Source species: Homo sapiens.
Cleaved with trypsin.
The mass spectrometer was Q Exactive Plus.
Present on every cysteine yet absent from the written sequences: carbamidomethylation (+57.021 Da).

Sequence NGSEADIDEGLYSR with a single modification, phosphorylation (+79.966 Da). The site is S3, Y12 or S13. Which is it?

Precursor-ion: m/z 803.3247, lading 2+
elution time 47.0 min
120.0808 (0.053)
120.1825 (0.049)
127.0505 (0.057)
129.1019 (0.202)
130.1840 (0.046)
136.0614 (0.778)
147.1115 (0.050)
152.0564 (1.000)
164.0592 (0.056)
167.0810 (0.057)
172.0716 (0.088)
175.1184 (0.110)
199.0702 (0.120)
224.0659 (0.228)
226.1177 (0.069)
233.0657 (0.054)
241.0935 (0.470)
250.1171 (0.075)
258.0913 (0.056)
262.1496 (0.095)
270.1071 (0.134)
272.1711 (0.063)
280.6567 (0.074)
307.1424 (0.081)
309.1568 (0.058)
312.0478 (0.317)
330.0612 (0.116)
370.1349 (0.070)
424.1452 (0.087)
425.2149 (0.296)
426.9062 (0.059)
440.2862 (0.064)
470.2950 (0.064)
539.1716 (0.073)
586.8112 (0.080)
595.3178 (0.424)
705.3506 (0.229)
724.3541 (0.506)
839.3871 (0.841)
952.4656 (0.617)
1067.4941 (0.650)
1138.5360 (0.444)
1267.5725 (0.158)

S3 accounts for y7 at 839.3871, y8 at 952.4656 and y9 at 1067.4941, which Y12 cannot do. The modification must be on S3, not on S13, to fit y7 at 839.3871, y8 at 952.4656 and y9 at 1067.4941. The modification is assigned to S3: NGS[Phospho]EADIDEGLYSR.

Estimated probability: 99%
Fragment assignments: 172.0716 [b2] | 175.1184 [y1] | 241.0935 [b3-H3PO4] | 262.1496 [y2] | 370.1349 [b4-H3PO4] | 425.2149 [y3] | 595.3178 [y5] | 724.3541 [y6] | 839.3871 [y7] | 952.4656 [y8] | 1067.4941 [y9] | 1138.5360 [y10] | 1267.5725 [y11]